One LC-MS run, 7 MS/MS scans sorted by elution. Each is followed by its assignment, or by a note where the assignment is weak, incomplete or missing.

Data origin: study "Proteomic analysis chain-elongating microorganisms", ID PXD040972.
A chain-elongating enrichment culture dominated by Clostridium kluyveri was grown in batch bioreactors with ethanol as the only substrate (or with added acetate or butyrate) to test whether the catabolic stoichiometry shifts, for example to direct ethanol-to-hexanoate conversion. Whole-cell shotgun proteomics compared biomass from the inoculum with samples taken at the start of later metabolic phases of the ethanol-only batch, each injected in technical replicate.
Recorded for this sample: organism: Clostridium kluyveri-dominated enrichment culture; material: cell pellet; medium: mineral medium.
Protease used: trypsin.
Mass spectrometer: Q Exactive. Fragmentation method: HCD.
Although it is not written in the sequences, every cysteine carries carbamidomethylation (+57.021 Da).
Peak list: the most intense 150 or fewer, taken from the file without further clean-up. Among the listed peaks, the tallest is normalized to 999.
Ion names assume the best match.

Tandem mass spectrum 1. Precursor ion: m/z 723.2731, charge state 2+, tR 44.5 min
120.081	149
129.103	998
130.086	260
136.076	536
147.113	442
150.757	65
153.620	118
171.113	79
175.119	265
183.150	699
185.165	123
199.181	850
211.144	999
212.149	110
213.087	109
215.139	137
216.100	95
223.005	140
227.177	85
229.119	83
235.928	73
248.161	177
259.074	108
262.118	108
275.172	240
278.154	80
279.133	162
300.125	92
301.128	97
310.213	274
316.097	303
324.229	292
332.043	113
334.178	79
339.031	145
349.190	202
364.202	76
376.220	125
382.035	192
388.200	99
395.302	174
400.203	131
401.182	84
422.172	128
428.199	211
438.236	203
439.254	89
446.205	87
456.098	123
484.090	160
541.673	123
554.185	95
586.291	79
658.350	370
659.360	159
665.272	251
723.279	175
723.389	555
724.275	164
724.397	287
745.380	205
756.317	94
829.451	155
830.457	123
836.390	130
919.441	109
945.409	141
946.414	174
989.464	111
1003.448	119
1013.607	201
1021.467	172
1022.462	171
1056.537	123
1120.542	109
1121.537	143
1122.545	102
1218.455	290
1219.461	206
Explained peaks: none made
Proposed peptide: not identified

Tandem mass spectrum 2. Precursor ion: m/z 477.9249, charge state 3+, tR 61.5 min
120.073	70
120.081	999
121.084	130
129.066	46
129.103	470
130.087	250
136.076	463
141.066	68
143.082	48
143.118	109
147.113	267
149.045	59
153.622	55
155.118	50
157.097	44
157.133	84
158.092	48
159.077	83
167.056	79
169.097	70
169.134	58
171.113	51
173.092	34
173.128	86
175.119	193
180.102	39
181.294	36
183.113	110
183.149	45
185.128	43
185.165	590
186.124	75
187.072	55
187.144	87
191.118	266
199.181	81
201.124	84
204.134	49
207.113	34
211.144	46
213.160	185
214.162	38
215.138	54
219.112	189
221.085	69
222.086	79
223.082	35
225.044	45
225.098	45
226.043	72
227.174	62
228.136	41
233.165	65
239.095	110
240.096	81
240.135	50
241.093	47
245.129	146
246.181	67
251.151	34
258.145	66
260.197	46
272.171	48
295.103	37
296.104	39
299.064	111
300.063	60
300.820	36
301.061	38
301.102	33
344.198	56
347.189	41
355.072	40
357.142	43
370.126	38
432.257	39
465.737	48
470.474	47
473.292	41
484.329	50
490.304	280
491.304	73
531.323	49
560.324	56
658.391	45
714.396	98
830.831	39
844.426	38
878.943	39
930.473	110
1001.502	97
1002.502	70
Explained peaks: 147.113 -> y1+ | 246.181 -> y2+ | 490.304 -> y4+ | 714.396 -> y6+ | 930.473 -> y8+ | 465.737 -> y8++ | 1001.502 -> y9+ | 213.160 -> b2+ | 129.103 -> y1-H2O+ | 130.087 -> y1-NH3+ | 185.165 -> a2+ | 344.198 -> internal PFV | 120.081 -> Imm-F | 121.084 -> Imm-F iso1 | 214.162 -> b2+ iso1 | 491.304 -> y4+ iso1 | 1002.502 -> y9+ iso1
Proposed peptide: VLFAASESHPFVK (85%)
Monoisotopic mass: 1430.7558 Da
Bonds covered: 7 of 12
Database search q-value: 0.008

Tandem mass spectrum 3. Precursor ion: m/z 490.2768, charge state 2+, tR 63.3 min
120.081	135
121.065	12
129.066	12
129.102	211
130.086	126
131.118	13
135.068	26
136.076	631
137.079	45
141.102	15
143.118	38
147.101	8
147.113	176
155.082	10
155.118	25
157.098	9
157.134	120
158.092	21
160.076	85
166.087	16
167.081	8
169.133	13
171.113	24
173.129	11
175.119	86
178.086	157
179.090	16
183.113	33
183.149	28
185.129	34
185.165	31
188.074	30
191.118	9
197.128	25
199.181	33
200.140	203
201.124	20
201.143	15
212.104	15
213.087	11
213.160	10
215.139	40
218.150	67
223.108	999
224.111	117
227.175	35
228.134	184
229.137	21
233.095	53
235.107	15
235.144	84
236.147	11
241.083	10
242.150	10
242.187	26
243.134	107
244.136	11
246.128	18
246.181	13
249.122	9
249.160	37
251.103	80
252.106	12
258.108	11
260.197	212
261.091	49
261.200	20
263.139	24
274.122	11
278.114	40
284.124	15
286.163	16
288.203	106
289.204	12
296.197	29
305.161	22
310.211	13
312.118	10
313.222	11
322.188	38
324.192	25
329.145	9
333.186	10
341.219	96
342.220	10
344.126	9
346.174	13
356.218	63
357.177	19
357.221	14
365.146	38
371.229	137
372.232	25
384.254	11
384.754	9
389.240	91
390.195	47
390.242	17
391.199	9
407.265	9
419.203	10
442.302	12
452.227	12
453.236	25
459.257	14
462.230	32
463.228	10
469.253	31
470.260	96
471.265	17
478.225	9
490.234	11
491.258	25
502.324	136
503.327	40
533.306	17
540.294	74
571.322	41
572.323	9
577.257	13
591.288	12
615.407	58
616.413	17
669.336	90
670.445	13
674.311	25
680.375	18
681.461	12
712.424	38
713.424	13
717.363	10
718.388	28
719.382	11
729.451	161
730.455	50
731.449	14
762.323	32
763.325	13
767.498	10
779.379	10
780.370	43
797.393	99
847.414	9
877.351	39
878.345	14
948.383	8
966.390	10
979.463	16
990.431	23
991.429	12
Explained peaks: 147.113 -> y1+ | 260.197 -> y2+ | 389.240 -> y3+ | 502.324 -> y4+ | 615.407 -> y5+ | 729.451 -> y6+ | 251.103 -> b2+ | 365.146 -> b3+ | 478.225 -> b4+ | 129.102 -> y1-H2O+ | 130.086 -> y1-NH3+ | 242.187 -> y2-H2O+ | 371.229 -> y3-H2O+ | 712.424 -> y6-NH3+ | 233.095 -> b2-H2O+ | 223.108 -> a2+ | 199.181 -> internal II-CO | 200.140 -> internal NI-CO | 215.139 -> internal IE-CO | 227.175 -> internal II | 228.134 -> internal NI | 243.134 -> internal IE | 278.114 -> internal YN | 341.219 -> internal NII | 356.218 -> internal IIE | 391.199 -> internal YNI | 470.260 -> internal NIIE | 136.076 -> Imm-Y | 137.079 -> Imm-Y iso1 | 201.143 -> internal NI-CO iso1 | 224.111 -> a2+ iso1 | 229.137 -> internal NI iso1 | 244.136 -> internal IE iso1 | 252.106 -> b2+ iso1 | 261.200 -> y2+ iso1 | 342.220 -> internal NII iso1 | 357.221 -> internal IIE iso1 | 372.232 -> y3-H2O+ iso1 | 390.242 -> y3+ iso1 | 471.265 -> internal NIIE iso1 | 503.327 -> y4+ iso1 | 616.413 -> y5+ iso1 | 713.424 -> y6-NH3+ iso1 | 730.455 -> y6+ iso1
Proposed peptide: SYNIIELK (95%)
Monoisotopic mass: 978.5386 Da
Bonds covered: 6 of 7
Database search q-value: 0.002

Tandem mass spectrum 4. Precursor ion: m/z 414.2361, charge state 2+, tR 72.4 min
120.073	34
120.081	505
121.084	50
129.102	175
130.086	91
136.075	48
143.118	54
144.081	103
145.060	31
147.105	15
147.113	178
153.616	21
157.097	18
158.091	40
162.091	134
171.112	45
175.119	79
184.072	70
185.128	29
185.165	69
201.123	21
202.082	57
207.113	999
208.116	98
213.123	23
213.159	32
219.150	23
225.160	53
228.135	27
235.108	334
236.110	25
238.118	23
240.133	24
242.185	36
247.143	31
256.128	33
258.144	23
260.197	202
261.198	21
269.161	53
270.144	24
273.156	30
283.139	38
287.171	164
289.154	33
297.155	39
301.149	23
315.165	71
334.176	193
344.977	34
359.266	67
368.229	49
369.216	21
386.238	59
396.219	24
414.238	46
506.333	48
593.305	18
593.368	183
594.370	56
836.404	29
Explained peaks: 147.113 -> y1+ | 260.197 -> y2+ | 359.266 -> y3+ | 506.333 -> y4+ | 593.368 -> y5+ | 235.108 -> b2+ | 129.102 -> y1-H2O+ | 130.086 -> y1-NH3+ | 242.185 -> y2-H2O+ | 207.113 -> a2+ | 414.238 -> p++ | 185.165 -> internal VL-CO | 213.159 -> internal VL | 219.150 -> internal FV-CO | 247.143 -> internal FV | 334.176 -> internal SFV | 120.081 -> Imm-F | 121.084 -> Imm-F iso1 | 208.116 -> a2+ iso1 | 236.110 -> b2+ iso1 | 261.198 -> y2+ iso1 | 594.370 -> y5+ iso1
Proposed peptide: SFSFVLK (85%)
Monoisotopic mass: 826.4589 Da
Bonds covered: 5 of 6
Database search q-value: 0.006

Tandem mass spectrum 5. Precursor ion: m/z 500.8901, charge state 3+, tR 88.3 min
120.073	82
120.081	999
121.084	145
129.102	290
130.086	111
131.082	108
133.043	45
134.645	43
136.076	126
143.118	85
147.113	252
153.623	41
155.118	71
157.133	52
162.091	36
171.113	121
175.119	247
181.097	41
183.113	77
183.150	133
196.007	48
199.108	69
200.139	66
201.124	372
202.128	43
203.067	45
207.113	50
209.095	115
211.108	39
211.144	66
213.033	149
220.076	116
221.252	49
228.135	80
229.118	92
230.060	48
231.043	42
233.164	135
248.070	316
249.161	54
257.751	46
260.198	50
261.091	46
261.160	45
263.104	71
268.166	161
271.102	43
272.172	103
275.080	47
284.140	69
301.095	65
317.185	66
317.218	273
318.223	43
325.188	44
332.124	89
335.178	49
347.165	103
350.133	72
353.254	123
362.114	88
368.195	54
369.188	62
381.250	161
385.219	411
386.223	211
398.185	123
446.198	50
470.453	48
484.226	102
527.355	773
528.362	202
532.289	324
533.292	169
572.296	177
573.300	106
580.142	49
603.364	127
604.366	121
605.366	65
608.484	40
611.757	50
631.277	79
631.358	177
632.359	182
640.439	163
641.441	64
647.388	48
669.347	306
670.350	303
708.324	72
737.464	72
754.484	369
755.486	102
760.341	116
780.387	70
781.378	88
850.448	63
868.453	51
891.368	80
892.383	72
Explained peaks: 175.119 -> y1+ | 347.165 -> y3+ | 484.226 -> y4+ | 760.341 -> y6+ | 891.368 -> y7+ | 446.198 -> y7++ | 261.160 -> b2+ | 611.757 -> y10-H2O++ | 233.164 -> a2+ | 120.081 -> Imm-F | 121.084 -> Imm-F iso1
Proposed peptide: IFDSFMEFHGDR (50%)

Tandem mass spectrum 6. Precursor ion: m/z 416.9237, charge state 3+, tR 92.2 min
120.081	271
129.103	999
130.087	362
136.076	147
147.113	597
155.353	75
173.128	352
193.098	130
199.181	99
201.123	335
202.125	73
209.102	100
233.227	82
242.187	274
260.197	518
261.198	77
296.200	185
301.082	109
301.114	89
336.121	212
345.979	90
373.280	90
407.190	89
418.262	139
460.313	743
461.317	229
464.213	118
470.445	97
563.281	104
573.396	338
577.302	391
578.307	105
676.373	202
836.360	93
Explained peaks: 147.113 -> y1+ | 260.197 -> y2+ | 373.280 -> y3+ | 460.313 -> y4+ | 573.396 -> y5+ | 242.187 -> b2+ | 577.302 -> b5+ | 676.373 -> b6+ | 129.103 -> y1-H2O+ | 130.087 -> y1-NH3+ | 173.128 -> internal LS-CO | 201.123 -> internal LS | 336.121 -> internal GYD | 464.213 -> internal KGYD | 136.076 -> Imm-Y | 202.125 -> internal LS iso1 | 261.198 -> y2+ iso1 | 461.317 -> y4+ iso1 | 578.307 -> b5+ iso1
Proposed peptide: LKGYDVLSLIK (99%)
Monoisotopic mass: 1247.7489 Da
Bonds covered: 7 of 10
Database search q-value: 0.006

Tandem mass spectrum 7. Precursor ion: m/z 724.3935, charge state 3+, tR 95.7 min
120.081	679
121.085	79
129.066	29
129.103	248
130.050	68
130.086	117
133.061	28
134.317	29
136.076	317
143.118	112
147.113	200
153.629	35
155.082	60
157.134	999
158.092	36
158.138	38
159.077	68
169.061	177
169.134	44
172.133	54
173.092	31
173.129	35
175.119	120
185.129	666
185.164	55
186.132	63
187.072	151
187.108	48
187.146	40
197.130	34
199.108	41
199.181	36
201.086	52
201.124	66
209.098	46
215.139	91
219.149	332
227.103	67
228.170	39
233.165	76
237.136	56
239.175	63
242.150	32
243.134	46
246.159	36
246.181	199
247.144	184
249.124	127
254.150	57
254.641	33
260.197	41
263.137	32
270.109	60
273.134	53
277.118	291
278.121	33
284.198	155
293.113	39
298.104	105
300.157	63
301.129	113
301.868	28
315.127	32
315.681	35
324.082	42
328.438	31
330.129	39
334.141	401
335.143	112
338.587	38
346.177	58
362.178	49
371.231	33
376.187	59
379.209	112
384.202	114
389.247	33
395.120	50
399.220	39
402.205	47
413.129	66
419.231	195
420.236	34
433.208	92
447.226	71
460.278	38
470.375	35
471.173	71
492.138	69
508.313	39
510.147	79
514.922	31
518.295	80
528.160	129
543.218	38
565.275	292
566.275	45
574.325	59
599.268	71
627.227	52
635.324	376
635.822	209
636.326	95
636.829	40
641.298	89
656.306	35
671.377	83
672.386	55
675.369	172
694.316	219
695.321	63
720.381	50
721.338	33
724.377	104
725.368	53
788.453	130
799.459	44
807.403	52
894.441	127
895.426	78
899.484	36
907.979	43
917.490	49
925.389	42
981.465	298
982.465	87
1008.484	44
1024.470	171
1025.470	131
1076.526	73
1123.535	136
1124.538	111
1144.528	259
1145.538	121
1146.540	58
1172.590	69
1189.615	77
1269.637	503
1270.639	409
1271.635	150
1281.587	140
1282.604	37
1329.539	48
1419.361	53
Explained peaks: none made
Proposed peptide: unidentified